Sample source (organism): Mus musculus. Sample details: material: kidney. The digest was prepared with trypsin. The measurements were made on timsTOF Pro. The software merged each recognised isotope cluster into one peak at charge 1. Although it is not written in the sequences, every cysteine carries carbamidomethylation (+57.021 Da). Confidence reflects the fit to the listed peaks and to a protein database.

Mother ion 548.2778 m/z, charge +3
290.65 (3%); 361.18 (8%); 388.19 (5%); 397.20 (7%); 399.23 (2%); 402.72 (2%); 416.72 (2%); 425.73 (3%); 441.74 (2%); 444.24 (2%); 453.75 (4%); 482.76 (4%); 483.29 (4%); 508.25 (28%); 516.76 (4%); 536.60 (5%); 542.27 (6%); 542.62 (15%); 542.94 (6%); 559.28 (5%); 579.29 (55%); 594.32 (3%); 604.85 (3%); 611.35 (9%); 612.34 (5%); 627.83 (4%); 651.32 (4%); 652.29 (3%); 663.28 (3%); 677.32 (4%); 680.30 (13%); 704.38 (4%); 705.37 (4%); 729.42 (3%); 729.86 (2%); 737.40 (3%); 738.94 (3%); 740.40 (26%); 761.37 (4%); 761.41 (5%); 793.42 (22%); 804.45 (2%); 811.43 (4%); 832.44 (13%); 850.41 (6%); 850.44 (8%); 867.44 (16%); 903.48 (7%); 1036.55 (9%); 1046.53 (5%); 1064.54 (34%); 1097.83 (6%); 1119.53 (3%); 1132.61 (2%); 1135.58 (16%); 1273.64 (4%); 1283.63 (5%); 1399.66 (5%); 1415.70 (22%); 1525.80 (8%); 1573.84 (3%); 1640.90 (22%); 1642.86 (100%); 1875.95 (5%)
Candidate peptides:
1) QHVAEDLGK[hydroxyisobutyryl]AFGER, probability 40%
2) other, probability 60%
Neutral mass: 1641.812 Da
Peak annotations: 361.18 -> y3 | 388.19 -> b7-H2O++ | 416.72 -> y7-H2O++ | 425.73 -> y7++ | 508.25 -> y4 | 542.27 -> p-H2O+++ | 559.28 -> b10-H2O++ | 579.29 -> y5 | 663.28 -> b6-NH3 | 680.30 -> b6 | 793.42 -> y6 | 832.44 -> y7-H2O | 850.41 -> b8 | 850.44 -> y7 | 1036.55 -> a9 | 1046.53 -> b9-H2O | 1064.54 -> b9 | 1135.58 -> b10